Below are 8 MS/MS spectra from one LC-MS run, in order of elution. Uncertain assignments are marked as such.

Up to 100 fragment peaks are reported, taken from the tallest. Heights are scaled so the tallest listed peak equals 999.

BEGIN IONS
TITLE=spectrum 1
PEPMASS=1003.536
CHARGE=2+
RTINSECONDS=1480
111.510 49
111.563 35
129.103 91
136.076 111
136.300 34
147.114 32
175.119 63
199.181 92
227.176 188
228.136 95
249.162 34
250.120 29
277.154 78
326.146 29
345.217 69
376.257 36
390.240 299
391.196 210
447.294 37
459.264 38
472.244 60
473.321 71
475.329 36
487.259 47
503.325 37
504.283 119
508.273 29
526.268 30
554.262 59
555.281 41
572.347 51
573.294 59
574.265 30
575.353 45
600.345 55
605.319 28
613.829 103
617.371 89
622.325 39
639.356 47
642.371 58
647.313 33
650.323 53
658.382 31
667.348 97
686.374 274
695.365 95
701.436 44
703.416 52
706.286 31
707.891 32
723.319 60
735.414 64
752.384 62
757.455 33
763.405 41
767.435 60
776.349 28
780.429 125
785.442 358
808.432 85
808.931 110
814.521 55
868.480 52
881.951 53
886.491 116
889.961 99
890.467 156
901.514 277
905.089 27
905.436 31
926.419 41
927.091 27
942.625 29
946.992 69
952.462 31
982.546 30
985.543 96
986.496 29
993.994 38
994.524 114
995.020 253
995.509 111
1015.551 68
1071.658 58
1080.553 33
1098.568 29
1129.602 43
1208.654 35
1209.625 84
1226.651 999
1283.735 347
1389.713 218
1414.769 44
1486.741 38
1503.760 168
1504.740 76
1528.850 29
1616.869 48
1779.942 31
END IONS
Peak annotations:
y1 +K 147.11
y3 +TK 376.26
y4 +A 447.29
y5 +Q 575.35
y7 +GA 703.42
y9 +PT 901.51
y10 +N 1015.55
y10++ 508.27
y11 +N 1129.60
y12 +P 1226.65
y12++ 613.83
y13 +Y 1389.71
y13++ 695.37
y14 +N 1503.76
y14++ 752.38
y15 +L 1616.87
y15++ 808.93
y16++ +Y 890.47
y17++ +L 946.99
b2 +IL 227.18
b3 +Y 390.24
b4 +L 503.33
b5 +N 617.37
b6 +Y 780.43
y1-H2O 129.10
y7-NH3 686.37
y12-H2O 1208.65
y12-NH3 1209.63
y12-NH3++ 605.32
y14-NH3 1486.74
y16-NH3++ 881.95
b5-NH3 600.35
b6-NH3 763.41
a2 199.18
a4 475.33
p-H2O++ 994.52
p-NH3++ 995.02
LN internal 228.14
LY-CO internal 249.16
LY internal 277.15
PNN internal 326.15
YLN internal 391.20
LYLN internal 504.28
PTGAQA internal 526.27
YLNY internal 554.26
imm(Y) 136.08
Proposed peptide: ILYLNYPNNPTGAQATKK - 45%; alternatively IIYLNYPNNPTGAQATKK - 45%

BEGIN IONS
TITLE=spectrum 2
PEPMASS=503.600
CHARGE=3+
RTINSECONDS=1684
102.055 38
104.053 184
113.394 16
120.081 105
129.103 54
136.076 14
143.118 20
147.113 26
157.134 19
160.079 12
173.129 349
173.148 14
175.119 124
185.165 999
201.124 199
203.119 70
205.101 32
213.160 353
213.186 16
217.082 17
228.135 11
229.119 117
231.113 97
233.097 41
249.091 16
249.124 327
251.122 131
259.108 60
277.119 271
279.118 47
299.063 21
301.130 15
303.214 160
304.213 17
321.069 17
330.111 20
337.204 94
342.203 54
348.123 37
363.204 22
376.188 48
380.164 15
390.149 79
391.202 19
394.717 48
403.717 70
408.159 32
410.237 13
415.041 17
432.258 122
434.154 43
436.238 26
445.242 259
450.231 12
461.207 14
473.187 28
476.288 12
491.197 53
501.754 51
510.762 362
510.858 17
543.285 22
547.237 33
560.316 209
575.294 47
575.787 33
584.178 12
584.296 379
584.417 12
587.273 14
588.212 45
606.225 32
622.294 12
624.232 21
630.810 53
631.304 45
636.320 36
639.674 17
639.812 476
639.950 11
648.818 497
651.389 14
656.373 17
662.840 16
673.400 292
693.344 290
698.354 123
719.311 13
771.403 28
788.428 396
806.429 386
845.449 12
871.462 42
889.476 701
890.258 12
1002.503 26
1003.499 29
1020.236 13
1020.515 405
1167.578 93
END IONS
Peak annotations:
y1 +R 175.12
y2 +K 303.21
y3 +E 432.26
y4 +Q 560.32
y5 +L 673.40
y5++ 337.20
y6 +D 788.43
y6++ 394.72
y7 +T 889.48
y7++ 445.24
y8 +M 1020.52
y8++ 510.76
y9 +F 1167.58
y9++ 584.30
y10++ +E 648.82
y11++ +V 698.35
b2 +LV 213.16
b3 +E 342.20
y4-NH3 543.29
y5-NH3 656.37
y6-NH3 771.40
y7-H2O 871.46
y7-H2O++ 436.24
y8-H2O 1002.50
y8-NH3 1003.50
y8-H2O++ 501.75
y9-H2O++ 575.29
y9-NH3++ 575.79
y10-H2O++ 639.81
a2 185.17
VE-CO internal 201.12
MT-CO internal 205.10
TD internal 217.08
VE internal 229.12
MT internal 233.10
EF-CO internal 249.12
FM-CO internal 251.12
EF-H2O internal 259.11
EF internal 277.12
FM internal 279.12
MTD-H2O internal 330.11
MTD internal 348.12
VEF internal 376.19
FMT internal 380.16
EFM-H2O internal 390.15
EFM internal 408.16
MTDL internal 461.21
imm(E) 102.06
imm(M) 104.05
imm(F) 120.08
Proposed peptide: LVEFMTDLQEKR - 99%
PTMs: none
Formula: C66H109N17O21S
Order taken from the database: none

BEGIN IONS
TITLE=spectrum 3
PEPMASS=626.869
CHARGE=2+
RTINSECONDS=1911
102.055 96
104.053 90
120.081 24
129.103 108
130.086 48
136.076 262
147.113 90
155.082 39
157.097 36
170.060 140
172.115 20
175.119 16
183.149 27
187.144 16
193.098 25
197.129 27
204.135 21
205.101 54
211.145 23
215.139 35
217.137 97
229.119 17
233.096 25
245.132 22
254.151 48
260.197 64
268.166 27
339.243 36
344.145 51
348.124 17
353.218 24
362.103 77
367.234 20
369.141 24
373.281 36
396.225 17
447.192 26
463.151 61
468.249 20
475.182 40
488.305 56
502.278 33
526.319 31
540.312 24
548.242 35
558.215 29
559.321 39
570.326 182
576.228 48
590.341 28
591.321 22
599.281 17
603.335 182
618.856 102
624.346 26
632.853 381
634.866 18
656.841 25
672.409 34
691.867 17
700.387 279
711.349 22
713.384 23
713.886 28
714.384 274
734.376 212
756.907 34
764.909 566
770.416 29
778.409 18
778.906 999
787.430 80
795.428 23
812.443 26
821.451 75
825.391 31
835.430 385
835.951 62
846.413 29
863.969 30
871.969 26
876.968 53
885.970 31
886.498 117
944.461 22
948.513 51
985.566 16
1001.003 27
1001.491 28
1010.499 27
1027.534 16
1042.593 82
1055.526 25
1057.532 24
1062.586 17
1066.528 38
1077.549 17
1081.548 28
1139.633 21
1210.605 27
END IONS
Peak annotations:
y1 +K 147.11
y2 +G 204.14
y6 559.32
y7 +I 672.41
y8 +D 787.43
y9 +V 886.50
y10 +V 985.57
y11 +G 1042.59
y12++ +P 570.33
b2 +LP 211.15
b3 +G 268.17
b4 +V 367.23
y1-H2O 129.10
y1-NH3 130.09
a2 183.15
a4 339.24
Proposed peptide: LPGVVDIAGNLGK - 90%
PTMs: none
Formula: C56H97N15O17
Order taken from the database: A8-L11
Further peaks fit a co-eluting peptide: MITRPGRPGIQGYEITMDDLIK (4+, m/z 626.83): b2 245.13, y2 260.20, y3 373.28, b4 502.28, y5 603.34, y6 734.38, y7 835.43, y8 948.51, y9 1077.55

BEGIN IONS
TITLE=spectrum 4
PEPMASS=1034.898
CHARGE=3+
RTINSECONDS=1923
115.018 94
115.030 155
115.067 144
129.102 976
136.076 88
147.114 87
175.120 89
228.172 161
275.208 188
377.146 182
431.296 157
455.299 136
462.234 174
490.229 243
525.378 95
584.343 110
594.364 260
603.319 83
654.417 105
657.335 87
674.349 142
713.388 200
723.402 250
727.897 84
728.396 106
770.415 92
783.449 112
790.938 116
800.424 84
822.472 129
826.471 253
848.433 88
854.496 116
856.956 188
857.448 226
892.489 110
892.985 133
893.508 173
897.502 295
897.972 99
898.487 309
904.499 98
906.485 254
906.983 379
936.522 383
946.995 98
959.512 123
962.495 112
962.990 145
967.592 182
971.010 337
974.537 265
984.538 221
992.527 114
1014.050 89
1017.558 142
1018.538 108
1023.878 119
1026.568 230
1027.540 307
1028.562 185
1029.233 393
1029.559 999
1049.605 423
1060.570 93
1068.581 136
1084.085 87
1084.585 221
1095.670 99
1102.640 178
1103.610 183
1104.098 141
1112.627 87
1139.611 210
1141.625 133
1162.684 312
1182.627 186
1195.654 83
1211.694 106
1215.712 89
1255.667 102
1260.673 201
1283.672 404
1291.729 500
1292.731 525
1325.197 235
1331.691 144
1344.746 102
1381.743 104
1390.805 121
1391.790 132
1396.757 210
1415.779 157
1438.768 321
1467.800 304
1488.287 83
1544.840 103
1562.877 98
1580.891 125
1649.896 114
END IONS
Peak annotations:
y1 +K 147.11
y2 +K 275.21
y4 +GV 431.30
y5 +Y 594.36
y6 +E 723.40
y7 +V 822.47
y8 +N 936.52
y9 +I 1049.61
y10 +I 1162.68
y11 +E 1291.73
y12 +V 1390.81
y20++ 1103.61
y22++ +LA 1195.65
b2 +KV 228.17
b4 +NL 455.30
b5 +E 584.34
b6 +E 713.39
b7 +L 826.47
b8 +A 897.50
b9 +S 984.54
b10 +K 1112.63
b11 +V 1211.69
b13++ +NE 727.90
b16++ +SGN 856.96
b17++ +V 906.49
b18++ +E 971.01
b19++ +I 1027.54
b20++ +I 1084.09
y1-H2O 129.10
y14-NH3 1544.84
b16-NH3++ 848.43
b17-NH3++ 897.97
b18-NH3++ 962.50
b19-H2O++ 1018.54
p-NH3+++ 1029.23
imm(Y) 136.08
b13++ iso1 728.40
b17++ iso1 906.98
b18-NH3++ iso1 962.99
p-NH3+++ iso1 1029.56
b20++ iso1 1084.59
y11 iso1 1292.73
Proposed peptide: KVNLEELASKVNESGNVEIINVEYGVKK - 99%
PTMs: none
Formula: C136H228N36O46
Order taken from the database: K1-V2, N3-L4, N12-E13, S14-N16, G25-V26
Further peaks fit a co-eluting peptide: AIVKLEAEIKPVLNSMVSK (2+, m/z 1035.11): b5 525.38, b6 654.42, b8 854.50, b9 967.59, y9 974.54, y10 1102.64, y11 1215.71

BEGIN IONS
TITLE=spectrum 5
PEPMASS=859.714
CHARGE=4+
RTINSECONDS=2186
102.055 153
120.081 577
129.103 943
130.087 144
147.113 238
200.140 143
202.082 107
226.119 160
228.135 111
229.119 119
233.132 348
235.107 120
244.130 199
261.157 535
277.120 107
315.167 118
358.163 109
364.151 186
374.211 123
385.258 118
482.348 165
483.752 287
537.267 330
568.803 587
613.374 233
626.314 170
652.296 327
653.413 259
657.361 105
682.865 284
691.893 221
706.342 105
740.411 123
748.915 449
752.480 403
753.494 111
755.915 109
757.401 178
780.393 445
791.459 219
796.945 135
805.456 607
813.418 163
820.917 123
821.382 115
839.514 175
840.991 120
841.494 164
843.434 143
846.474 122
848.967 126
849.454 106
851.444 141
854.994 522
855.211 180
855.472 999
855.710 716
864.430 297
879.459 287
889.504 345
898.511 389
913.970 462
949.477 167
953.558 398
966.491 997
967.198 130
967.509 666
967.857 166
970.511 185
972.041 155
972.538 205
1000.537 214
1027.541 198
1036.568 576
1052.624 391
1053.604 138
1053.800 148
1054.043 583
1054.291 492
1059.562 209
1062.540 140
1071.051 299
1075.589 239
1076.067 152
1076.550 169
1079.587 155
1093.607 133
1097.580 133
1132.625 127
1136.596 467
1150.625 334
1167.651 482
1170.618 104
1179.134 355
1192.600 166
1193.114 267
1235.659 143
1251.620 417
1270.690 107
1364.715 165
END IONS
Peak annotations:
y1 +K 147.11
y2 +N 261.16
y4 +FE 537.27
y5 +D 652.30
y6 +K 780.39
y7 +V 879.46
y8 +S 966.49
y8++ 483.75
y9 +I 1079.59
y10 +G 1136.60
y10++ 568.80
y11 +D 1251.62
y11++ 626.31
y12 +L 1364.72
y12++ 682.87
y14++ +FE 820.92
y15++ +S 864.43
y16++ +V 913.97
y17++ +I 970.51
y18++ +N 1027.54
y19++ +S 1071.05
y21++ +DK 1192.60
b4 482.35
b6 +GN 653.41
b7 +V 752.48
b8 +S 839.51
b9 +N 953.56
b10 +V 1052.62
b11 +D 1167.65
b13++ +KS 691.89
b14++ +N 748.92
b15++ +I 805.46
b16++ +V 854.99
b17++ +S 898.51
b18++ +F 972.04
b19++ +E 1036.57
b21++ +LD 1150.63
b22++ +G 1179.13
b23++ +I 1235.66
b27+++ 967.20
y1-H2O 129.10
y1-NH3 130.09
y2-NH3 244.13
y8-NH3 949.48
y9-NH3 1062.54
b2-NH3++ 120.08
b14-NH3++ 740.41
b15-NH3++ 796.95
b16-NH3++ 846.47
b17-H2O++ 889.50
b22-NH3++ 1170.62
b24-NH3++ 1270.69
p-H2O++++ 855.21
NI-CO internal 200.14
SN internal 202.08
NI internal 228.14
LD internal 229.12
SF internal 235.11
FE internal 277.12
SNI internal 315.17
ELD internal 358.16
SFE internal 364.15
imm(E) 102.06
b18++ iso1 972.54
Proposed peptide: VRLLGNVSNVDKSNIVSFELDGISVKDFENK - 99%
PTMs: none
Formula: C151H247N41O50
Order taken from the database: V1-L4, G5-N6, F28-E29

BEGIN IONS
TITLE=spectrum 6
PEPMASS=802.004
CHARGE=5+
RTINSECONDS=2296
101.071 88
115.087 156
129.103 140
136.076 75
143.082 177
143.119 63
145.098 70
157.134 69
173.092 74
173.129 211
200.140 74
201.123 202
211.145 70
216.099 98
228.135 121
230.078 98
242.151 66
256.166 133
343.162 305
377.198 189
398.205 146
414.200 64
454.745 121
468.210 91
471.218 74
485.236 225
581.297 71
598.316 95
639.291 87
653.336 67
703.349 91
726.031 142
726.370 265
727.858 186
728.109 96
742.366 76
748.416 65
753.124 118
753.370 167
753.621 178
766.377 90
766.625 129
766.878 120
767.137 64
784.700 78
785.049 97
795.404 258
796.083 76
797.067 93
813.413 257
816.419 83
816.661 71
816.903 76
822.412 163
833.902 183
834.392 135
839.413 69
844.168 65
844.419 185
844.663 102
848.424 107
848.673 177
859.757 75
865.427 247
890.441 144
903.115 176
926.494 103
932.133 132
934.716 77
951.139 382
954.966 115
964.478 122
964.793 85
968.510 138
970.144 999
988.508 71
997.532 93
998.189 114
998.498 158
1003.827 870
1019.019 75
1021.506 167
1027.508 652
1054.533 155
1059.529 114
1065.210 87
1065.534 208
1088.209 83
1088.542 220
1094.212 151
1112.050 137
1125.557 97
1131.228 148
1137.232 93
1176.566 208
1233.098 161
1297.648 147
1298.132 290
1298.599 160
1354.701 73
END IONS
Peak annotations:
y3 +AMR 377.20
y5 +FD 639.29
y7 +SI 839.41
y11 1298.60
y12++ +R 727.86
y14++ +PD 833.90
y15++ +L 890.44
y16++ +E 954.97
y17++ +K 1019.02
y18++ +A 1054.53
y18+++ 703.35
y19++ +D 1112.05
y20++ +E 1176.57
y20+++ 784.70
y21++ +I 1233.10
y21+++ 822.41
y22++ +E 1297.65
y22+++ 865.43
y23+++ +I 903.12
y24+++ +S 932.13
y25+++ +G 951.14
y26+++ +G 970.14
y27+++ +T 1003.83
y28+++ +A 1027.51
y29+++ +L 1065.21
y30+++ +S 1094.21
b2 +AA 143.08
b3 +I 256.17
b5 +ND 485.24
b6 +L 598.32
b7 +Q 726.37
b8 +S 813.41
b9 +L 926.49
b10 +A 997.53
b26++ 1354.70
b5-NH3 468.21
b6-NH3 581.30
b8-H2O 795.40
a2 115.09
AT-CO internal 145.10
AT internal 173.09
SL-CO internal 173.13
AK internal 200.14
SL internal 201.12
LP internal 211.15
QS internal 216.10
IN internal 228.14
ND internal 230.08
LQ internal 242.15
IND internal 343.16
AIND internal 414.20
NDLQ internal 471.22
imm(Q) 101.07
Proposed peptide: AAINDLQSLATGGSIEIEDAKELPDRDSEKSIFDAMR - 99%
PTMs: none
Formula: C169H277N47O63S
Order taken from the database: N4-D5, P24-D25, D27-K30, S31-I32, F33-D34, A35-R37

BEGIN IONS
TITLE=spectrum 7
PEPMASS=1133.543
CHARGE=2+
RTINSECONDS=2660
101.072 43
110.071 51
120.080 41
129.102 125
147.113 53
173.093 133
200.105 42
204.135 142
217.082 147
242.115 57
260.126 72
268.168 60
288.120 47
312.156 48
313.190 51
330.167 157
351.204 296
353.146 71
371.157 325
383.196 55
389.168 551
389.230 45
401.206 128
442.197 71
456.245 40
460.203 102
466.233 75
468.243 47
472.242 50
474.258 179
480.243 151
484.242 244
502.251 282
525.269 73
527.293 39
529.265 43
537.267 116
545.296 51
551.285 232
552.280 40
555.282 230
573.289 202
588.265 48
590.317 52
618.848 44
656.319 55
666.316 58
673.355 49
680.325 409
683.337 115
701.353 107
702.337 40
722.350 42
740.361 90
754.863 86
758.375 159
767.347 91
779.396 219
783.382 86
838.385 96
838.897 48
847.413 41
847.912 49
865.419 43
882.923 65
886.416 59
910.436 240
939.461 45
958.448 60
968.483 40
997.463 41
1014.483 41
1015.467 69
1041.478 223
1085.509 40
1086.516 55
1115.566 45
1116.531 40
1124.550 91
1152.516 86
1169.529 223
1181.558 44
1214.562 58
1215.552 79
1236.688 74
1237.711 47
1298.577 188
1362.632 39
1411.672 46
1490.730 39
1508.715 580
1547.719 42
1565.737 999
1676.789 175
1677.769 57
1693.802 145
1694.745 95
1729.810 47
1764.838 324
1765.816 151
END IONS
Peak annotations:
y1 +K 147.11
y2 +G 204.14
y3 +F 351.20
y4 +E 480.24
y5 +A 551.29
y6 +E 680.33
y7 +V 779.40
y8 +M 910.44
y9 +M 1041.48
y10 +Q 1169.53
y11 +E 1298.58
y12 +L 1411.67
y13 +P 1508.72
y13++ 754.86
y14 +G 1565.74
y14++ 783.38
y15 +Q 1693.80
y15++ 847.41
y16 +A 1764.84
y16++ 882.92
y17++ +I 939.46
b2 +TA 173.09
b3 +S 260.13
b4 +E 389.17
b5 +I 502.25
b6 +A 573.29
b7 +Q 701.35
b8 +G 758.38
y1-H2O 129.10
y10-NH3 1152.52
y14-H2O 1547.72
y15-NH3 1676.79
y15-NH3++ 838.90
b3-H2O 242.12
b4-H2O 371.16
b5-H2O 484.24
b6-H2O 555.28
b7-H2O 683.34
b8-H2O 740.36
a5 474.26
a6 545.30
a7 673.36
p-H2O++ 1124.55
AQ internal 200.11
SE internal 217.08
GPL internal 268.17
ASE internal 288.12
SEI-H2O internal 312.16
IAQ internal 313.19
SEI internal 330.17
ASEI internal 401.21
PLEQ internal 468.24
imm(Q) 101.07
imm(F) 120.08
y15++ iso1 847.91
Proposed peptide: TASEIAQGPLEQMMVEAEFGK - 99%
PTMs: none
Formula: C97H156N24O34S2
Order taken from the database: T1-A2

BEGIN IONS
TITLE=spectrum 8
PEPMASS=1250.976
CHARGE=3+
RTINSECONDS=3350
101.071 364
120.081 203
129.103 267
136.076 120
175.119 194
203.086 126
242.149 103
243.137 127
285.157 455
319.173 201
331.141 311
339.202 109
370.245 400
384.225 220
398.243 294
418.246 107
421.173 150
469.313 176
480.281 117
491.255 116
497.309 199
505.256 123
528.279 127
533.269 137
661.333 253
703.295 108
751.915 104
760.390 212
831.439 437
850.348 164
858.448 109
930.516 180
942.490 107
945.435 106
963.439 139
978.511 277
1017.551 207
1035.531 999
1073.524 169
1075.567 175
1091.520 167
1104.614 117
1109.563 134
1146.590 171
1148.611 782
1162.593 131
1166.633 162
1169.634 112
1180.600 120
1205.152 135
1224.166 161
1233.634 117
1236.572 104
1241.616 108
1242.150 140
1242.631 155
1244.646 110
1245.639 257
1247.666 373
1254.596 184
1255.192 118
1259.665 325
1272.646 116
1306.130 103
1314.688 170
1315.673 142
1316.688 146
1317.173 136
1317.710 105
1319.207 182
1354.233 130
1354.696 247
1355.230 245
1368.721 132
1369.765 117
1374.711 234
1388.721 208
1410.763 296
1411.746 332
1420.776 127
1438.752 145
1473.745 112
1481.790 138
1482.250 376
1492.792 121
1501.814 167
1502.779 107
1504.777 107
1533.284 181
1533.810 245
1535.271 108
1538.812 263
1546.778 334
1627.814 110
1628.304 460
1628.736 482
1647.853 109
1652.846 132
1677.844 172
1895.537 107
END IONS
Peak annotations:
y1 +R 175.12
y4 +MQA 505.26
y8 930.52
y9 +S 1017.55
y10 +E 1146.59
y11 +L 1259.67
y12 +E 1388.72
y13 +I 1501.81
y23++ 1316.69
y28++ 1627.81
b3 +LGN 285.16
b4 +I 398.24
b5 +V 497.31
b5-NH3 480.28
b8-H2O 858.45
a4 370.25
a5 469.31
imm(Q) 101.07
imm(Y) 136.08
Proposed peptide: LGNIVYESQDDADYVLNNLLIELESPKTVMQAR - 90%
PTMs: none
Formula: C164H264N42O56S
Order taken from the database: L1-N3, Y6-D10, D11-L20, P26-V29, M30-A32
Further peaks fit a co-eluting peptide: LFTEDDELQYVLGFAVQDVSGR (2+, m/z 1251.13): y3 319.17, y5 533.27, y8 831.44, b7 850.35, b8 963.44, y11 1148.61

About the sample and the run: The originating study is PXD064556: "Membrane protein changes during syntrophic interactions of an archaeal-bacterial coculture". Species in the dataset: Nitratidesulfovibrio vulgaris str. Hildenborough and Methanococcus maripaludis S2. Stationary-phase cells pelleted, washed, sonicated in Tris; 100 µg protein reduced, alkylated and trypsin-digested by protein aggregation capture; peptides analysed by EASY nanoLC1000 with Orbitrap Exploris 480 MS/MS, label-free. Experimental condition: treatment: monoculture; material: whole cells; medium: CCMA medium, anaerobic, 37 °C; time: stationary phase. Protein digestion was performed with trypsin. These are HCD spectra acquired on Orbitrap Exploris 480.